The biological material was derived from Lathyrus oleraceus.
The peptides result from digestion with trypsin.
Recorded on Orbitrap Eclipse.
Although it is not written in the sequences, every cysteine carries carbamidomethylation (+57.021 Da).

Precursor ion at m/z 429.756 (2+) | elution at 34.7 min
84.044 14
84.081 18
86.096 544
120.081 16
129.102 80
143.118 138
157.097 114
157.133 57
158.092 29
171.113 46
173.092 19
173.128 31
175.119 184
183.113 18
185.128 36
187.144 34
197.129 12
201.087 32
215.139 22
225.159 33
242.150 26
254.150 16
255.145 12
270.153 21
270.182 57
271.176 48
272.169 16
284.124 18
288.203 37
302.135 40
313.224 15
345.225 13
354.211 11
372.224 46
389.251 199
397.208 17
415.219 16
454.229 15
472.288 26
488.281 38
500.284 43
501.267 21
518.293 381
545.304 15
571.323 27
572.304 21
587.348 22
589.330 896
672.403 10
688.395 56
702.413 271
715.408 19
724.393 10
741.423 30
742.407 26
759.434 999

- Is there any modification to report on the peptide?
  No, there is none to report.

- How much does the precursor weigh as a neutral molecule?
  Multiplying (m/z − 1.00728) by 2 gives a neutral mass of 857.497 Da.

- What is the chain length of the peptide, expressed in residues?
  8 residues long.

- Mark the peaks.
  y1 +R at 175.119 | y2 +I at 288.203 | y3 +T at 389.251 | y4 +E at 518.293 | y5 +A at 589.330 | y6 +L at 702.413 | y7 +G at 759.434 | b2 +VG at 157.097 | b3 +L at 270.182 | y1-NH3 at 158.092 | y2-NH3 at 271.176 | y3-NH3 at 372.224 | y4-H2O at 500.284 | y4-NH3 at 501.267 | y5-H2O at 571.323 | y5-NH3 at 572.304 | y7-H2O at 741.423 | y7-NH3 at 742.407 | a2 at 129.102 | int. GL-CO at 143.118 | int. LA-CO at 157.133 | int. GL at 171.113 | int. AE-CO at 173.092 | int. LA at 185.128 | int. TI-CO at 187.144 | int. TI-H2O at 197.129 | int. AE at 201.087 | int. TI at 215.139 | int. GLA at 242.150 | int. AET-H2O at 284.124 | int. AET at 302.135 | int. LAET at 415.219 | imm(E-H2O) at 84.044 | imm(L/I) at 86.096

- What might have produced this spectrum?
  VGLAETIR [99%]

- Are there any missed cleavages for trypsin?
  Count: 0.